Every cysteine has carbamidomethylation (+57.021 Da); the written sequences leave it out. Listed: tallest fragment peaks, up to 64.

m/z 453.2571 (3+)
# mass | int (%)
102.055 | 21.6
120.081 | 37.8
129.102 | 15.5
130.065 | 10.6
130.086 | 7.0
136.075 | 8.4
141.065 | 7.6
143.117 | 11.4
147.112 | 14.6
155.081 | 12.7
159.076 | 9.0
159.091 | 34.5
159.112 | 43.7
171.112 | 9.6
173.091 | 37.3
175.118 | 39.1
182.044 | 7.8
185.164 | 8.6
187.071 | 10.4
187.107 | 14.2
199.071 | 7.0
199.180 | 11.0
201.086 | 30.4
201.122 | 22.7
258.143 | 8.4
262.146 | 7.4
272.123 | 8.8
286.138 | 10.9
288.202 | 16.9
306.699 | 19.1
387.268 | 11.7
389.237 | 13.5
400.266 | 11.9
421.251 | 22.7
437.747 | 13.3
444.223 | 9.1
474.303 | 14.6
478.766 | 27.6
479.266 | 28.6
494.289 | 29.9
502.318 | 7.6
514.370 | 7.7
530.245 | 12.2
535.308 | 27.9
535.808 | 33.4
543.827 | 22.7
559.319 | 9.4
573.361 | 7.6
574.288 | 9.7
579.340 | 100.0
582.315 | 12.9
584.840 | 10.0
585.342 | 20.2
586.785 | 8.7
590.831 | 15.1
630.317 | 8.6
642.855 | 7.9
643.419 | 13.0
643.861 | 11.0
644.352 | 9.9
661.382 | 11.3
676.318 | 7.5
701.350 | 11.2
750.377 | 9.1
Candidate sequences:
  AEAVIFDRPAIR	99%
Chemical formula: C61H100N18O17 | Calculated monoisotopic mass: 1356.7514 Da | Precursor mass error: -1.4 ppm | Backbone bonds with an ion: 8 of 11 | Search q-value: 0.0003 | Order not shown by the fragments: F6-D7, R8-A10
Ion assignments: 102.055 Imm-E; 120.081 Imm-F; 173.091 a2; 175.118 y1; 201.086 b2; 272.123 b3; 288.202 y2; 306.699 y5++; 437.747 y7++; 494.289 y8++; 535.308 y9-NH3++; 535.808 y9-NH3++ M+1; 543.827 y9++; 579.340 y10++; 643.861 y11++

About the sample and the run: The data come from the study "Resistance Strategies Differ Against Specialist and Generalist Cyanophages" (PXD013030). Proteins were proteolysed with trypsin. Run on Q Exactive, fragmented with HCD.